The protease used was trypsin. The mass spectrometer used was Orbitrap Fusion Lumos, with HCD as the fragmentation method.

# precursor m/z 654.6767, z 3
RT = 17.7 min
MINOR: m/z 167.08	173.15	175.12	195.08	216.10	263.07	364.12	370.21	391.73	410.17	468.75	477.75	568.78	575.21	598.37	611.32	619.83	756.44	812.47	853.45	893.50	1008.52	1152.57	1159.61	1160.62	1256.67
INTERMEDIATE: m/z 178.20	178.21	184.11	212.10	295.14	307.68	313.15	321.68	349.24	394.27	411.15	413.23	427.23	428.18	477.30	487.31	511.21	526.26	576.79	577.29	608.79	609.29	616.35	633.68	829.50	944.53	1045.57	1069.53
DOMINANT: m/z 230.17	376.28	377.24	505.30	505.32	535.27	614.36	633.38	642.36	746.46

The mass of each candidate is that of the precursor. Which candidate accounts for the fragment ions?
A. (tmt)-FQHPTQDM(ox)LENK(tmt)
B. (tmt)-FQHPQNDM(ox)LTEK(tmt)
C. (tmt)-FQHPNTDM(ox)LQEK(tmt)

Candidate C.

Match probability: 0.99
Assigned peaks: 376.28 y1; 505.32 y2; 633.38 y3; 746.46 y4; 893.50 y5; 1008.52 y6; 377.24 b1; 505.30 b2; 642.36 b3; 321.68 b3++; 370.21 b4++; 853.45 b5; 427.23 b5++; 477.75 b6++; 1069.53 b7; 535.27 b7++; 608.79 b8++; 487.31 y2-H2O; 616.35 y3-NH3; 829.50 y5-CH4SO; 944.53 y6-CH4SO; 1045.57 y7-CH4SO; 1159.61 y8-CH4SO; 1256.67 y9-CH4SO; 468.75 b6-H2O++; 526.26 b7-H2O++; 1152.57 b8-CH4SO; 349.24 a1; 477.30 a2; 614.36 a3; 184.11 int. PN-CO; 212.10 int. PN; 216.10 int. NT; 263.07 int. DM(ox); 295.14 int. PNT-H2O; 313.15 int. PNT; 364.12 int. TDM(ox); 428.18 int. PNTD; 575.21 int. PNTDM(ox); 230.17 tag ion; 609.29 b8++ isotope; 1160.62 y8-CH4SO isotope